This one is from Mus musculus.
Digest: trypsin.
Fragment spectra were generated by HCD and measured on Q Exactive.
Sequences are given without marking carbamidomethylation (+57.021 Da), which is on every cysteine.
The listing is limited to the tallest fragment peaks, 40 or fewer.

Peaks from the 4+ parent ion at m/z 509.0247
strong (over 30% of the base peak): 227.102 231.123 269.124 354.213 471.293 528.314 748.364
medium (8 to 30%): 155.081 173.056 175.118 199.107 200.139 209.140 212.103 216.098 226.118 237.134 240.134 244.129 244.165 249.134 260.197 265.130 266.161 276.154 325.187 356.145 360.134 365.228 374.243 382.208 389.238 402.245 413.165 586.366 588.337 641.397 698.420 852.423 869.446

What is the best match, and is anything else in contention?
{"KHVTEQEKPEEGLGPNIK": 0.99}

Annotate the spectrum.
- y5, 528.314
- y4, 471.293
- GPN internal, 269.124
- b2-NH3, 249.134
- b3, 365.228
- y2, 260.197
- b2, 266.161
- PEEG internal, 413.165
- PEE internal, 356.145
- y3, 374.243
- y7, 698.420
- LGPN internal, 382.208
- b7, 852.423
- PNI internal, 325.187
- y6, 641.397

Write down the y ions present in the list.
y2, y3, y4, y5, y6 and y7.